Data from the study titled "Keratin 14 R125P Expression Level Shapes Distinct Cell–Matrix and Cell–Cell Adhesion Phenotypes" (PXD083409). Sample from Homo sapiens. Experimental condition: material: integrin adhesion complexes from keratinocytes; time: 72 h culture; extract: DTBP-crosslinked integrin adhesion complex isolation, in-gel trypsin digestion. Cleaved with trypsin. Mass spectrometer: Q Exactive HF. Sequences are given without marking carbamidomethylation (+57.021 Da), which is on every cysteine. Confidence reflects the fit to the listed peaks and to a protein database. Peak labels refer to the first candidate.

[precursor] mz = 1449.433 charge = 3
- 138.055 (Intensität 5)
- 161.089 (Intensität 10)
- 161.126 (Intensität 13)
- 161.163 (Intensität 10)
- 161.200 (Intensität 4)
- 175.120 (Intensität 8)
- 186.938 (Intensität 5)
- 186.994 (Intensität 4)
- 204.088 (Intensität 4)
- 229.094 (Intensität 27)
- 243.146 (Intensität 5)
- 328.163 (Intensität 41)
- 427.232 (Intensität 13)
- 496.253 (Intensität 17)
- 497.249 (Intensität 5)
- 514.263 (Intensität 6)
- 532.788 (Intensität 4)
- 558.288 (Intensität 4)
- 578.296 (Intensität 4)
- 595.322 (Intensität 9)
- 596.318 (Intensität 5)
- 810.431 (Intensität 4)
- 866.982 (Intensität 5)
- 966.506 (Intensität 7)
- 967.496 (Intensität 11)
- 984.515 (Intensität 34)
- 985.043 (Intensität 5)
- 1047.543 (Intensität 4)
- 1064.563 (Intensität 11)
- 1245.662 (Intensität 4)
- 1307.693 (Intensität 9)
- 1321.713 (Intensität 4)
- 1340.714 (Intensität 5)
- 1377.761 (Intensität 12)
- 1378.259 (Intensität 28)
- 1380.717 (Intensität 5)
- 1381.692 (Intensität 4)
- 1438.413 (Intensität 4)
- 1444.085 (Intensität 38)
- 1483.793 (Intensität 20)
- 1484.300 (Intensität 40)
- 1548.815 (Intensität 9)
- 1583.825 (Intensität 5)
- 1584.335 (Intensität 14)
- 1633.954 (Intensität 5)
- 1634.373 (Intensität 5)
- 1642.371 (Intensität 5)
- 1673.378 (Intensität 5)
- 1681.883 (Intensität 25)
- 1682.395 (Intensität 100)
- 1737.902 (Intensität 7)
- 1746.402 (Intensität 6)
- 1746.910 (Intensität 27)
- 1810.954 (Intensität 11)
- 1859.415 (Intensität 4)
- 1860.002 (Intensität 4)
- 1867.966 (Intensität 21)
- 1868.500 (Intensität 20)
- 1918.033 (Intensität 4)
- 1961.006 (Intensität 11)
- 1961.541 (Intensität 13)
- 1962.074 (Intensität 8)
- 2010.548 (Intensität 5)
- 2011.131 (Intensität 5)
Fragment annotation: y1 = 175.12; b2 = 229.09; b3 = 328.16; b4 = 427.23; b5-H2O = 496.25; b5 = 514.26; y9++ = 532.79; b6-H2O = 595.32; y14++ = 810.43; y15++ = 866.98; b9-H2O = 966.51; b9 = 984.52; y17++ = 985.04; y9-NH3 = 1047.54; y9 = 1064.56; y25++ = 1377.76; y25++ isotope = 1378.26; b13 = 1380.72; y27++ = 1483.79; y27++ isotope = 1484.30; y29++ = 1583.83; y29++ isotope = 1584.34; y31-NH3++ = 1673.38; y31++ = 1681.88; y32-NH3++ = 1737.90; y32++ = 1746.40
Sequences that fit:
1. NNVVSVNKEPVAEPDIMATNGVVHVITNVLQPPANRPQER [fairly confident]
PTMs: none
Elemental formula: C187H309N57O60S
Theoretical neutral mass: 4345.2601 Da
Explained intensity: 46%
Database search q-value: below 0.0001
Protein: Transforming growth factor-beta-induced protein ig-h3 (TGFBI, Q15582)
Protein positions: 603-642
Residues whose order the peaks leave open: V6-K8, P10-V11, A12-E13, P14-D15, I16-V23, H24-V25, T27-Q31, P32-E39